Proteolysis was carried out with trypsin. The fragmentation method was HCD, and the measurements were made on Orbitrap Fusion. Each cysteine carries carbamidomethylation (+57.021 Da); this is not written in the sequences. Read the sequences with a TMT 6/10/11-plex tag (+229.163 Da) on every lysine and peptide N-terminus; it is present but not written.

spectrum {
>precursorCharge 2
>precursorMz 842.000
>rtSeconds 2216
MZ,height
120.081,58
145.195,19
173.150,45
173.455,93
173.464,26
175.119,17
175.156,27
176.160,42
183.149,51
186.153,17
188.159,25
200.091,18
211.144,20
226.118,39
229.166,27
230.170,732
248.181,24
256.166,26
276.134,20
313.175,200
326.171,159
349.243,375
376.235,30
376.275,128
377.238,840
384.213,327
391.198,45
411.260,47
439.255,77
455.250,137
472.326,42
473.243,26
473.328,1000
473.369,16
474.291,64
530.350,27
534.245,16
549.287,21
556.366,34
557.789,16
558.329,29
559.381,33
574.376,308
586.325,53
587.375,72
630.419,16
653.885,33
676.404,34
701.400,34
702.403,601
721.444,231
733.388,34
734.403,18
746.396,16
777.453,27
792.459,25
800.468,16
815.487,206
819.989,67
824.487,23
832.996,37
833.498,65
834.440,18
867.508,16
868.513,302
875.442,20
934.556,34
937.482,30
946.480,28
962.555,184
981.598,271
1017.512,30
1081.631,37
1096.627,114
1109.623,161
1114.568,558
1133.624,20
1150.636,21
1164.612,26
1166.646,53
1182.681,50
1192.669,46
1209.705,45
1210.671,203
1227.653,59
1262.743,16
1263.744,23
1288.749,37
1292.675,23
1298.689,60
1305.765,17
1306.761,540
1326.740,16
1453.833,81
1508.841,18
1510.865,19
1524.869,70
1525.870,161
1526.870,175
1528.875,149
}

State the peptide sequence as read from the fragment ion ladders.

The neutral mass is 1681.985 Da for the 2+ precursor at m/z 842.000.

y ladder, read from the C-terminal end, beginning with water plus a proton (19.018):
y1 376.275: +357.257 = K(+229.16)
y2 473.328: +97.053 = P
y3 574.376: +101.048 = T
y4 721.444: +147.068 = F
y5 868.513: +147.069 = F
y6 981.598: +113.085 = L/I
y7 1096.627: +115.029 = D
y8 1209.705: +113.078 = L/I
y9 1306.761: +97.056 = P
Step from the last y ion to MH+: 376.23 = F with the terminal +229.16

The b ladder begins at 1.007 (a proton) and is read from the N-terminus:
b1 377.238: +376.231 = F with the terminal +229.16
b2 474.291: +97.053 = P
b3 587.375: +113.084 = L/I
b4 702.403: +115.028 = D
b5 815.487: +113.084 = L/I
b6 962.555: +147.068 = F
b7 1109.623: +147.068 = F
b8 1210.671: +101.048 = T
From the final b ion to the full peptide (MH+, water subtracted): 454.31 = maybe K(+229.16) + P; order not shown

So the match is FPIDIFFTPK, and its mass works out to 1681.985 Da. The ladders do not distinguish L from I.

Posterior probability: 99%
Fragment assignments:
376.275 y1
473.328 y2
574.376 y3
721.444 y4
868.513 y5
981.598 y6
1096.627 y7
1209.705 y8
1306.761 y9
653.885 y9^2+
377.238 b1
474.291 b2
587.375 b3
702.403 b4
815.487 b5
962.555 b6
1109.623 b7
1210.671 b8
556.366 y3-H2O
1288.749 y9-H2O
1192.669 b8-H2O
349.243 a1
559.381 a3
934.556 a6
1081.631 a7
1182.681 a8
832.996 prec-H2O^2+
183.149 internal PI-CO
211.144 internal PI
326.171 internal PID
439.255 internal PIDI
586.325 internal PIDIF
733.388 internal PIDIFF
120.081 immonium F
230.170 tag ion
833.498 prec-H2O^2+ iso1